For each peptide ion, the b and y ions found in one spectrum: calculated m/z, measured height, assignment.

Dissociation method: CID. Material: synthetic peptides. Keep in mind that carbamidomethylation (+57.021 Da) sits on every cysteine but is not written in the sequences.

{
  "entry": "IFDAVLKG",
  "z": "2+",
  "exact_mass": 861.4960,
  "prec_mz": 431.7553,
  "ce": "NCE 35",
  "peak_mz": [204.134, 261.160, 317.218, 375.213, 376.187, 394.239, 416.287, 447.224, 487.324, 546.292, 602.351, 659.376, 749.419],
  "relInt": [50, 330, 80, 10, 90, 220, 70, 30, 100, 70, 1000, 140, 180],
  "ann": ["y2", "b2", "y3", "y7 2+", "b3", "b7 2+", "y4", "b4", "y5", "b5", "y6", "b6", "y7"]
}

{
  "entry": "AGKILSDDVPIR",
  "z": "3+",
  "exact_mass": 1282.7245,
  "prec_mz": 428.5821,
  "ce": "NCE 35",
  "peak_mz": [129.066, 175.119, 193.132, 242.168, 257.161, 285.684, 288.203, 300.179, 343.198, 357.693, 370.245, 385.256, 400.711, 401.209, 450.245, 483.329, 484.324, 498.772, 514.293, 555.314, 570.361, 578.340, 599.351, 606.851, 685.388, 714.378, 800.415, 801.410, 899.483],
  "relInt": [20, 30, 190, 30, 20, 10, 50, 20, 110, 40, 20, 1000, 130, 110, 300, 60, 70, 30, 30, 10, 40, 40, 50, 30, 30, 30, 160, 70, 70],
  "ann": ["b2", "y1", "y3 2+", "b5 2+", "b3", "b6 2+", "y2", "y5 2+", "b7 2+", "y6 2+", "b4", "y3", "b8 2+", "y7 2+", "b9 2+", "b5", "y4", "b10 2+", "y9 2+", "b11 2+", "b6", "y10 2+", "y5", "y11 2+", "b7", "y6", "b8", "y7", "b9"]
}

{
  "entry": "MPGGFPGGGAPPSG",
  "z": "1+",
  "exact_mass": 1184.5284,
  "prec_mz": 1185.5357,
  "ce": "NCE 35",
  "peak_mz": [357.177, 490.212, 542.257, 644.286, 696.331, 701.308, 758.329, 829.366, 843.400, 900.421, 926.419, 957.442, 1054.495, 1110.504],
  "relInt": [100, 20, 10, 20, 420, 30, 50, 1000, 40, 30, 60, 100, 50, 80],
  "ann": ["y4", "b5", "y7", "b7", "y9", "b8", "b9", "b10", "y10", "y11", "b11", "y12", "y13", "b13"]
}

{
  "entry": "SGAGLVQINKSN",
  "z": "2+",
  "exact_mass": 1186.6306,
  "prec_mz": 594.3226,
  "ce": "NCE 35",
  "peak_mz": [216.098, 220.093, 273.119, 348.188, 352.190, 386.203, 401.725, 458.267, 462.231, 485.272, 486.777, 522.296, 528.296, 575.315, 613.330, 703.373, 726.414, 802.442, 840.457, 915.526, 968.552, 972.547, 1043.584, 1055.584],
  "relInt": [50, 230, 70, 300, 30, 470, 40, 80, 900, 930, 110, 340, 560, 810, 290, 990, 670, 1000, 300, 80, 710, 170, 20, 670],
  "ann": ["b3", "y2", "b4", "y3", "y6 2+", "b5", "y7 2+", "y8 2+", "y4", "b6", "y9 2+", "y10 2+", "b11 2+", "y5", "b7", "y6", "b8", "y7", "b9", "y8", "b10", "y9", "y10", "b11"]
}

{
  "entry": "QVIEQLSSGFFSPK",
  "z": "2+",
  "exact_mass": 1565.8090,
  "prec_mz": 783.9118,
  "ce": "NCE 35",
  "peak_mz": [228.134, 244.166, 331.198, 341.218, 470.261, 478.266, 549.285, 598.320, 613.806, 625.334, 670.348, 682.356, 711.404, 769.388, 798.436, 856.420, 885.468, 942.489, 969.504, 1089.557, 1097.563, 1226.605, 1236.626, 1323.658, 1339.689],
  "relInt": [30, 140, 330, 70, 80, 140, 20, 80, 40, 120, 80, 280, 190, 330, 40, 1000, 50, 40, 430, 70, 290, 290, 210, 170, 310],
  "ann": ["b2", "y2", "y3", "b3", "b4", "y4", "y10 2+", "b5", "y11 2+", "y5", "y12 2+", "y6", "b6", "y7", "b7", "y8", "b8", "b9", "y9", "b10", "y10", "y11", "b11", "b12", "y12"]
}

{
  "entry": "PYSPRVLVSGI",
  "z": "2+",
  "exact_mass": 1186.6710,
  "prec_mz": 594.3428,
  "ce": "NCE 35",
  "peak_mz": [189.123, 261.123, 276.155, 348.155, 350.692, 375.224, 407.235, 445.208, 456.769, 464.285, 488.308, 500.285, 528.795, 545.816, 587.376, 601.309, 700.378, 743.477, 813.462, 840.530, 912.530, 927.562, 999.562, 1056.584, 1090.625],
  "relInt": [60, 300, 220, 260, 20, 100, 80, 100, 260, 40, 30, 310, 680, 20, 10, 30, 70, 20, 290, 480, 680, 1000, 150, 160, 120],
  "ann": ["y2", "b2", "y3", "b3", "b6 2+", "y4", "b7 2+", "b4", "b8 2+", "y9 2+", "y5", "b9 2+", "b10 2+", "y10 2+", "y6", "b5", "b6", "y7", "b7", "y8", "b8", "y9", "b9", "b10", "y10"]
}

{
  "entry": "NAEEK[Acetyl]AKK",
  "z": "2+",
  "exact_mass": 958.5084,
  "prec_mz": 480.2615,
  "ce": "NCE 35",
  "peak_mz": [147.113, 186.087, 258.679, 275.208, 307.643, 315.130, 323.200, 343.161, 346.245, 387.721, 407.209, 423.240, 444.173, 516.350, 614.278, 645.393, 685.315, 774.436, 813.410, 845.473],
  "relInt": [160, 180, 70, 60, 40, 420, 50, 50, 110, 170, 110, 1000, 270, 330, 140, 700, 360, 650, 360, 140],
  "ann": ["y1", "b2", "y4 2+", "y2", "b5 2+", "b3", "y5 2+", "b6 2+", "y3", "y6 2+", "b7 2+", "y7 2+", "b4", "y4", "b5", "y5", "b6", "y6", "b7", "y7"]
}

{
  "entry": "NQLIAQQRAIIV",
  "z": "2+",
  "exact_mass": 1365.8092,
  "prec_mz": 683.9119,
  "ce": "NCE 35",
  "peak_mz": [231.170, 243.109, 344.254, 356.193, 469.277, 476.770, 512.288, 540.314, 568.830, 571.393, 625.372, 668.373, 699.451, 796.431, 827.510, 898.547, 952.532, 1011.631, 1023.569, 1124.715, 1136.653],
  "relInt": [70, 30, 10, 80, 70, 40, 310, 20, 1000, 50, 650, 30, 40, 20, 40, 130, 30, 60, 80, 30, 310],
  "ann": ["y2", "b2", "y3", "b3", "b4", "b8 2+", "b9 2+", "b5", "b10 2+", "y5", "b11 2+", "b6", "y6", "b7", "y7", "y8", "b8", "y9", "b9", "y10", "b10"]
}

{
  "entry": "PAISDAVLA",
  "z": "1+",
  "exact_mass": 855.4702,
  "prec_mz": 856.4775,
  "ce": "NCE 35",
  "peak_mz": [282.181, 369.213, 373.245, 484.240, 555.277, 654.346, 688.388, 767.430],
  "relInt": [30, 30, 40, 160, 170, 890, 10, 1000],
  "ann": ["b3", "b4", "y4", "b5", "b6", "b7", "y7", "b8"]
}

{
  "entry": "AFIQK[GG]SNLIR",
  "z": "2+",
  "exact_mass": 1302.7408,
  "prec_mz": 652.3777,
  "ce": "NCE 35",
  "peak_mz": [219.113, 288.203, 332.197, 401.287, 422.754, 460.255, 486.783, 515.330, 543.325, 602.362, 616.859, 702.393, 789.425, 844.500, 903.468, 972.559, 1016.552, 1085.643, 1129.636],
  "relInt": [110, 150, 90, 120, 10, 50, 210, 210, 1000, 620, 80, 220, 70, 510, 40, 360, 130, 90, 230],
  "ann": ["b2", "y2", "b3", "y3", "y6 2+", "b4", "y7 2+", "y4", "y8 2+", "y5", "y9 2+", "b5", "b6", "y6", "b7", "y7", "b8", "y8", "b9"]
}

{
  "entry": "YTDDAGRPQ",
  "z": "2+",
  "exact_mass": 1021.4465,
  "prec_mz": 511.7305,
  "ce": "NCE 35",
  "peak_mz": [147.076, 229.130, 244.129, 265.118, 380.145, 400.230, 430.199, 438.696, 457.252, 495.172, 528.289, 566.209, 623.231, 643.316, 758.343, 779.332, 859.390, 876.385],
  "relInt": [10, 10, 310, 380, 120, 80, 60, 40, 720, 260, 280, 220, 30, 220, 1000, 390, 90, 10],
  "ann": ["y1", "y4 2+", "y2", "b2", "b3", "y3", "y8 2+", "b8 2+", "y4", "b4", "y5", "b5", "b6", "y6", "y7", "b7", "y8", "b8"]
}

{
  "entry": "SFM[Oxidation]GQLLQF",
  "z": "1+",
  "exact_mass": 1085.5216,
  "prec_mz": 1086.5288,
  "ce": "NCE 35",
  "peak_mz": [382.143, 439.165, 520.313, 567.223, 648.372, 680.307, 705.393, 793.391, 852.428, 921.450],
  "relInt": [20, 10, 30, 120, 10, 430, 50, 750, 160, 1000],
  "ann": ["b3", "b4", "y4", "b5", "y5", "b6", "y6", "b7", "y7", "b8"]
}